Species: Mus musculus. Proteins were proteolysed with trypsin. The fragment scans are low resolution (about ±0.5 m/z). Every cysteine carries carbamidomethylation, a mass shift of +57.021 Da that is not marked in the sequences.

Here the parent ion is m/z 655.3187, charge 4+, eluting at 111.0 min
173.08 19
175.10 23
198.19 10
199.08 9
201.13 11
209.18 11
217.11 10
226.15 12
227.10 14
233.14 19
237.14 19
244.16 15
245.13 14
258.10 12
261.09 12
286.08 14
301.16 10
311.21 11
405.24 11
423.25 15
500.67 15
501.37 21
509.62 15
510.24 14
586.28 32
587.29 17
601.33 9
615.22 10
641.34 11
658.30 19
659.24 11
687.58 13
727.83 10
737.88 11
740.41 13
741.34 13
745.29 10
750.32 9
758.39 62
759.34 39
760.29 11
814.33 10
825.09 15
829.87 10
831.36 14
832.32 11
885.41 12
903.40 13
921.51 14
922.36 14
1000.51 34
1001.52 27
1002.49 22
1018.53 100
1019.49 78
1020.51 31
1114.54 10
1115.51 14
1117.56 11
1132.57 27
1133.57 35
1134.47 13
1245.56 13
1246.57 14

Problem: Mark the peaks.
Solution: 1018.53 (y8), 1019.49 (y8 iso1), 758.39 (y6), 759.34 (y6 iso1), 1000.51 (y8-H2O), 586.28 (y4), 1132.57 (y9), 175.10 (y1), 423.25 (y3), 1115.51 (y9-NH3), 921.51 (y7), 740.41 (y6-H2O), 903.40 (y7-H2O), 687.58 (y11 2+ or b13 2+), 1245.56 (b12 or y10), 258.10 (b3), 405.24 (y3-H2O), 1114.54 (y9-H2O or y19-H2O 2+), 829.87 (y14 2+)

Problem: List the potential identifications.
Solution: GAEDSTYHVAVDKLNPYTAYTFR, almost certain, 99%

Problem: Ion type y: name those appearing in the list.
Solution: y1, y3, y4, y6, y7, y8, y9 and y14.

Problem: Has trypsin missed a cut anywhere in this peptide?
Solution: 1 skipped, after K13.

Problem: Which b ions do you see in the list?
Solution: b3.